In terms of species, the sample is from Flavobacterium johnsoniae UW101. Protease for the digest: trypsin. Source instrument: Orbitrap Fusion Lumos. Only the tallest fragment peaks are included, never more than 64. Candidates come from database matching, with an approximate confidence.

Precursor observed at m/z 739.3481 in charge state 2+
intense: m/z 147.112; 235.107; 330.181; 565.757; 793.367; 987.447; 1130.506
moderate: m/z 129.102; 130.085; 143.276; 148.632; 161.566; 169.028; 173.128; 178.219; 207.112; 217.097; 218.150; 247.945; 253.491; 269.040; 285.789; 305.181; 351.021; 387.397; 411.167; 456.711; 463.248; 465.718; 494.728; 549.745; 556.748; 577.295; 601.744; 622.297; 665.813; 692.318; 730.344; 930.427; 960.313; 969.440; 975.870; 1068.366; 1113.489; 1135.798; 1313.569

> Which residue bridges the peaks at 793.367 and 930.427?
They sit 137.060 apart, and that matches histidine (H) (residue mass 137.059).

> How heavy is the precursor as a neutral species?
1476.682 Da, which is the difference m/z − 1.00728 multiplied by 2.

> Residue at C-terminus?
K, lysine.

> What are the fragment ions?
147.112 -> y1 +K; 218.150 -> y2 +A; 305.181 -> y3 +S; 463.248 -> y5 +TG; 577.295 -> y6 +N; 692.318 -> y7 +D; 793.367 -> y8 +T; 930.427 -> y9 +H; 465.718 -> y9(2+); 987.447 -> y10 +G; 1130.506 -> y11 +E(+14.02); 565.757 -> y11(2+); 622.297 -> y12(2+) +I; 665.813 -> y13(2+) +S; 235.107 -> b2 +FS; 129.102 -> y1-H2O; 130.085 -> y1-NH3; 456.711 -> y9-H2O(2+); 969.440 -> y10-H2O; 1113.489 -> y11-NH3; 556.748 -> y11-H2O(2+); 217.097 -> b2-H2O; 330.181 -> b3-H2O; 549.745 -> b10-H2O(2+); 1313.569 -> b13-H2O; 207.112 -> a2; 730.344 -> precursor-H2O(2+)

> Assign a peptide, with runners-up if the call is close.
FSIE(+14.02)GHTDNTGSAK 0.90

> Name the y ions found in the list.
y1, y2, y3, y5, y6, y7, y8, y9, y10, y11, y12 and y13.

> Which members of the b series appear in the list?
b2.